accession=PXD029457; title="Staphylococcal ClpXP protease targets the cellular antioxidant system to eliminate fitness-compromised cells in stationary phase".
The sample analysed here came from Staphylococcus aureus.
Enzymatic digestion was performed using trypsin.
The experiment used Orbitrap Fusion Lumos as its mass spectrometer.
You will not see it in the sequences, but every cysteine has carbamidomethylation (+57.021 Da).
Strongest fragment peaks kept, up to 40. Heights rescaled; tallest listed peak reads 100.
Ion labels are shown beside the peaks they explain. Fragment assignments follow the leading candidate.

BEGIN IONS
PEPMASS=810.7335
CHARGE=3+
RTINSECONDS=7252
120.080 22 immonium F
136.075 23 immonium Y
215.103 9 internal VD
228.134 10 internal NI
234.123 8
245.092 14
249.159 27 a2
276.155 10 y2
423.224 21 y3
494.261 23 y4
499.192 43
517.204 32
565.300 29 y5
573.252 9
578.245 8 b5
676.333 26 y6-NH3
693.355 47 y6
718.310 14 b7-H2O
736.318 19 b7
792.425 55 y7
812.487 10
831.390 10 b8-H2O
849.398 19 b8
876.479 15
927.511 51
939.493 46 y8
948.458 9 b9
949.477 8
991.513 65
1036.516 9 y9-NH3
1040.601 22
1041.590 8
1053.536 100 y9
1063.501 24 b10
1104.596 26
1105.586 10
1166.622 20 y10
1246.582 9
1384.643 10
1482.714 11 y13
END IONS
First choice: LYGEDTGIVDSNINFVQAAFEK 99%
Mods: none
Molecular formula: C109H164N26O37
Intensity explained: 64%
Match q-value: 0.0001
Protein match: Putative formate dehydrogenase SAV2309 (SAV2309, Q931G2)
Location: 650-671
Order not fixed by the main ion series: L1-D5, T6-G7, S11-N12, E21-K22